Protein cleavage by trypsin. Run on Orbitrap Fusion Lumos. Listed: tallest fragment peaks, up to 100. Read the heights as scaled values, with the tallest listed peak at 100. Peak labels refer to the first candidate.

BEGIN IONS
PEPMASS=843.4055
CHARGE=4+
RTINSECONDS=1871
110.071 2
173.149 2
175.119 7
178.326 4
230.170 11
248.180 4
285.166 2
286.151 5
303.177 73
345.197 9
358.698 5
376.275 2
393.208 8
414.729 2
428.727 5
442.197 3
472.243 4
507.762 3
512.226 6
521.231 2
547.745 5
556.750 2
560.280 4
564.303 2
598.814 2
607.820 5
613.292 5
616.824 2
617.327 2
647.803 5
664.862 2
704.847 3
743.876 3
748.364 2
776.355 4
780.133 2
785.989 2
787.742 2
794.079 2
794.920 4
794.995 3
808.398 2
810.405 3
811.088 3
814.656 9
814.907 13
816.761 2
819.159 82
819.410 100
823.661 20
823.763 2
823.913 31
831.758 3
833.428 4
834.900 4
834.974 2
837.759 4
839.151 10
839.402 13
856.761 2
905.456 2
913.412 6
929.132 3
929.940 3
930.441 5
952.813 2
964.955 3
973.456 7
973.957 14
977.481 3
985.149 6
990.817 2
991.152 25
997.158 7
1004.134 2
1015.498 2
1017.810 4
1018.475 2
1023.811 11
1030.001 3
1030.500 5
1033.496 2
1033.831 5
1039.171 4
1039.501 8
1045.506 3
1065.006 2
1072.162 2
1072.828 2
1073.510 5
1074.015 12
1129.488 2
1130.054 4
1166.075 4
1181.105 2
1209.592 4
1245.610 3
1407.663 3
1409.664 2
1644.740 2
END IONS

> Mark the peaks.
- 303.177: y2
- 973.957: y16²⁺ 13C
- 839.402: precursor-NH3⁴⁺ 13C
- 1074.015: y18²⁺ 13C
- 230.170: whole tag
- 839.151: precursor-NH3⁴⁺
- 345.197: b1
- 393.208: b5-H3PO4²⁺
- 175.119: y1
- 973.456: y16²⁺
- 512.226: b7-H2O²⁺
- 913.412: y8
- 358.698: b4²⁺
- 647.803: b10-H2O²⁺
- 547.745: b8-H2O²⁺
- 428.727: b6-H3PO4²⁺
- 930.441: y15²⁺ 13C
- 613.292: b9²⁺
- 1030.500: y17²⁺ 13C
- 286.151: y2-NH3
- 1073.510: y18²⁺
- 607.820: b10-H3PO4²⁺
- 776.355: y7
- 1130.054: y19²⁺
- 472.243: b7-H3PO4²⁺
- 442.197: b5²⁺
- 929.940: y15²⁺
- 743.876: y11²⁺
- 507.762: b8-H3PO4²⁺
- 1030.001: y17²⁺
- 808.398: y12²⁺
- 564.303: b9-H3PO4²⁺
- 556.750: b8²⁺
- 1129.488: y10
- 285.166: y2-H2O
- 1065.006: y18-NH3²⁺
- 110.071: immonium H
- 521.231: b7²⁺

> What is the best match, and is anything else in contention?
[+229.1629]-DQSRS[+79.9663]ASALSISGGEEK[+229.1629]SEHSEAADQR
Estimated confidence: fairly high, 85%
Next best: [+229.1629]-DQS[+79.9663]RSASALSISGGEEK[+229.1629]SEHSEAADQR [very low, 15%]
Positional isomers that this scan does not fully resolve.

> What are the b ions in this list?
b1, b4, b5, b7, b8 and b9.

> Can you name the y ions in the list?
y1, y2, y7, y8, y10, y11, y12, y15, y16, y17, y18 and y19.

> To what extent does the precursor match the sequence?
Calculated m/z: 843.4033; error: +2.6 ppm.

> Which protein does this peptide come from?
Nebulin (Neb, A0A571BF58), residues 7388 to 7414; the same sequence is also encoded elsewhere (other genes: 1).